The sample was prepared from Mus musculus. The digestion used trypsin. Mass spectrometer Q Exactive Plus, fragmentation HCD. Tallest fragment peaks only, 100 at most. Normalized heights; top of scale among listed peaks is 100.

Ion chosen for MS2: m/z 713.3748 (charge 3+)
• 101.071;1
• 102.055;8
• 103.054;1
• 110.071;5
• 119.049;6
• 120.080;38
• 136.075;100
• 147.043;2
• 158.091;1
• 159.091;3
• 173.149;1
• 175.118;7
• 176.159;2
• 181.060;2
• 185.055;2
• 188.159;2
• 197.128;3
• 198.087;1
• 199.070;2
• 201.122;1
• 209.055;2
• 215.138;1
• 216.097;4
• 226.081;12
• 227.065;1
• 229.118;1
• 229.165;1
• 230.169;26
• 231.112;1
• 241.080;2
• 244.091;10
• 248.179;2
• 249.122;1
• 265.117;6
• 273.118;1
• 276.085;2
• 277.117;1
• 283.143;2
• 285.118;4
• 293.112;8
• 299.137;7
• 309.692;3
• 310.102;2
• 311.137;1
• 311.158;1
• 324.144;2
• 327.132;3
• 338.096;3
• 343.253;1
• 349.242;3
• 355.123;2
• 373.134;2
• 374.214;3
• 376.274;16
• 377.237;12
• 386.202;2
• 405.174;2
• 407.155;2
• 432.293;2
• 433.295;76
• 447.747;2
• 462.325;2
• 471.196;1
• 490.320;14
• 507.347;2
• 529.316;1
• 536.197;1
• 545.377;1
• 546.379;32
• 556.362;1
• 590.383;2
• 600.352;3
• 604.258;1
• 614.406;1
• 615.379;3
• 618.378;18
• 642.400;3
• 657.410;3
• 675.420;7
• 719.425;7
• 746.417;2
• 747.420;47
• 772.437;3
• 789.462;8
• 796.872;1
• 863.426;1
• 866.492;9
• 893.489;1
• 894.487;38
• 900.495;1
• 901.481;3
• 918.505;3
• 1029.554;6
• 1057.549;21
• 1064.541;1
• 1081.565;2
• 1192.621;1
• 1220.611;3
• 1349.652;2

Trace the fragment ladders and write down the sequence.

The precursor at m/z 713.3748, charge 3+, has a neutral mass of 2137.103 Da.

y ions read from the C-terminal end; the starting point is water plus a proton (19.018):
y1 376.274: +357.256 = K(+229.16)
y2 433.295: +57.021 = G
y3 546.379: +113.084 = L/I
y4 675.420: +129.041 = E
y5 789.462: +114.042 = N
y6 918.505: +129.043 = E
y7 1081.565: +163.060 = Y
From the last y ion to the intact peptide (MH+): 1056.54 = residues left unassigned

b ions read from the N-terminal end; the starting point is a proton (1.007):
b1 377.237: +376.230 = F with the terminal +229.16
b2 490.320: +113.083 = L/I
b3 618.378: +128.058 = Q
b4 747.420: +129.042 = E
b5 894.487: +147.067 = F
b6 1057.549: +163.062 = Y
b7 1220.611: +163.062 = Y
b8 1349.652: +129.041 = E

Peptide matched to the spectrum: (tmt)-FLQEFYYENELGK(tmt), computed mass 2137.114 Da. Telling L from I takes more than these masses.

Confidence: 99%
Fragment annotation: 136.075 imm. Y, 433.295 y(2), 747.420 b(4), 120.080 imm. F, 894.487 b(5), 546.379 y(3), 230.169 cleaved tag, 1057.549 b(6), 618.378 b(3), 376.274 y(1), 490.320 b(2), 226.081 internal EN-H2O, 377.237 b(1), 244.091 internal EN, 866.492 a(5), 102.055 imm. E, 293.112 internal YE, 789.462 y(5), 675.420 y(4), 719.425 a(4), 299.137 internal YY-CO, 265.117 internal YE-CO, 1029.554 a(6), 216.097 internal EN-CO, 918.505 y(6), 327.132 internal YY, 349.242 a(1), 657.410 y(4)-H2O, 901.481 y(6)-NH3, 1220.611 b(7), 772.437 y(5)-NH3, 373.134 internal ENE, 407.155 internal YEN, 355.123 internal ENE-H2O, 590.383 a(3), 283.143 internal FY-CO, 462.325 a(2), 1349.652 b(8), 405.174 internal QEF, 1081.565 y(7), 101.071 imm. Q, 900.495 y(6)-H2O, 1064.541 y(7)-NH3, 311.137 internal FY, 1192.621 a(7), 277.117 internal EF, 536.197 internal YENE, 249.122 internal EF-CO